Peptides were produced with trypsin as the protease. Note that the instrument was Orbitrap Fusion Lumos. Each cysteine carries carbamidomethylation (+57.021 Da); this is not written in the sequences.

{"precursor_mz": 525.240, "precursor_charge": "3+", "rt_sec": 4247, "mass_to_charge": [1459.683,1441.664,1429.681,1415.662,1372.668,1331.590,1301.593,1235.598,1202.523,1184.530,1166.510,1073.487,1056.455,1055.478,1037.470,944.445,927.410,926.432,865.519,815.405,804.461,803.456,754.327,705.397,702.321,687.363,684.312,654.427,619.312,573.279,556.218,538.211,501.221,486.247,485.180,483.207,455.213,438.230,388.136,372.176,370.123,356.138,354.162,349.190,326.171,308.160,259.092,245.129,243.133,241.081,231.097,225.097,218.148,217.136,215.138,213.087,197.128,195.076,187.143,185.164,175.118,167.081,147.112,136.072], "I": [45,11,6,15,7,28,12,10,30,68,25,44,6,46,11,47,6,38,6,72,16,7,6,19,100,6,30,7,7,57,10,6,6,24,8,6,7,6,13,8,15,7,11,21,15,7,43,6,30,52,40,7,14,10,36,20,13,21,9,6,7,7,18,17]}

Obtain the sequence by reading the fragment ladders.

Precursor m/z 525.240 at 3+ works out to 1572.698 Da neutral mass.

Series: y; read from: C-terminus; start: water plus a proton (19.018):
y1 147.112: +128.094 = K
y2 218.148: +71.036 = A
y3 349.190: +131.042 = M
y4 486.247: +137.057 = H
y5 573.279: +87.032 = S
y6 702.321: +129.042 = E
y7 815.405: +113.084 = L/I
y8 944.445: +129.040 = E
y9 1073.487: +129.042 = E
y10 1202.523: +129.036 = E
Last y ion to MH+: 371.18 = an unresolved gap

The b ions, taken from the N-terminus, build up from a proton (1.007):
b2 259.092: +258.085 = tentatively E + E
b3 372.176: +113.084 = L/I
b4 501.221: +129.045 = E

These steps get as far as [258.085]LEEELESHMAK, leaving the gaps open. I and L are not distinguished.

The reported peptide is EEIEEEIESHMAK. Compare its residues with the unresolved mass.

EE accounts for the 258.085 gap (calc. 258.085).
The peptide's calculated mass is 1572.698 Da.

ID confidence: near certain, 99%
Explained peaks: 147.11 is y1, 215.14 is int EI-CO, 218.15 is y2, 225.10 is int SH, 231.10 is a2, 241.08 is b2-H2O, 243.13 is int EI, 259.09 is b2, 349.19 is y3, 354.16 is b3-H2O, 356.14 is int SHM, 370.12 is int EEE-H2O, 372.18 is b3, 388.14 is int EEE, 483.21 is b4-H2O, 485.18 is int ESHM, 486.25 is y4, 501.22 is b4, 573.28 is y5, 684.31 is y6-H2O, 702.32 is y6, 815.41 is y7, 926.43 is y8-H2O, 927.41 is y8-NH3, 944.45 is y8, 1055.48 is y9-H2O, 1056.46 is y9-NH3, 1073.49 is y9, 1184.53 is y10-H2O, 1202.52 is y10